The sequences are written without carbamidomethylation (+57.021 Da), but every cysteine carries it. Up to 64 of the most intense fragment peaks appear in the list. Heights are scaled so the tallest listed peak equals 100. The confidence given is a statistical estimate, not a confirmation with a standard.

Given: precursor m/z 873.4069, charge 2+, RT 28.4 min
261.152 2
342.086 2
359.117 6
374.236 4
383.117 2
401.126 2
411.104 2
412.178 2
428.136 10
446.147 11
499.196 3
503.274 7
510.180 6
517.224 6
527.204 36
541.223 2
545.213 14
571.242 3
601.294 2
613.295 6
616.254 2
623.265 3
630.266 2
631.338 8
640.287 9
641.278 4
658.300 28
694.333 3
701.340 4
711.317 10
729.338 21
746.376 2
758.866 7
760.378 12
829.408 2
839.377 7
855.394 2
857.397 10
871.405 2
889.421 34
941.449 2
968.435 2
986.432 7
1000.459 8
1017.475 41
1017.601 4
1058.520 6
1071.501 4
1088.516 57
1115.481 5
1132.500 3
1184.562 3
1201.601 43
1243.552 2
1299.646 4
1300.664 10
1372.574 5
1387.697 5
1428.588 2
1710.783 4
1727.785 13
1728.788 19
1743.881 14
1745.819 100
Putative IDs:
- DNESVLAQEEQELNK: near certain, 99%
Modified residues: none
Molecular formula: C71H116N20O31
Precursor mass error: -7.0 ppm
Cleavages seen: 12 of 14
Source protein: Isoleucine--tRNA ligase, cytoplasmic (PDIGIT_LOCUS6069, A0A9W4XLL6)
Protein positions: 1081-1095
Labelled peaks:
m/z 261.152: y(2)
m/z 342.086: b(3)-NH3
m/z 359.117: b(3)
m/z 374.236: y(3)
m/z 428.136: b(4)-H2O
m/z 446.147: b(4)
m/z 503.274: y(4)
m/z 517.224: a(5)
m/z 527.204: b(5)-H2O
m/z 545.213: b(5)
m/z 601.294: y(10)++
m/z 631.338: y(5)
m/z 640.287: b(6)-H2O
m/z 641.278: b(6)-NH3
m/z 658.300: b(6)
m/z 701.340: a(7)
m/z 711.317: b(7)-H2O
m/z 729.338: b(7)
m/z 758.866: y(13)++
m/z 760.378: y(6)
m/z 839.377: b(8)-H2O
m/z 857.397: b(8)
m/z 871.405: y(7)-H2O
m/z 889.421: y(7)
m/z 968.435: b(9)-H2O
m/z 986.432: b(9)
m/z 1000.459: y(8)-NH3
m/z 1017.475: y(8)
m/z 1071.501: y(9)-NH3
m/z 1088.516: y(9)
m/z 1115.481: b(10)
m/z 1184.562: y(10)-NH3
m/z 1201.601: y(10)
m/z 1243.552: b(11)
m/z 1300.664: y(11)
m/z 1372.574: b(12)
m/z 1387.697: y(12)

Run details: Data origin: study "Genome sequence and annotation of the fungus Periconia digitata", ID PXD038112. The origin of the sample is Periconia digitata. The sample: strain: Y3 (CNCM I-4278); material: mycelium. The protease used was trypsin. Spectrometer: timsTOF Pro.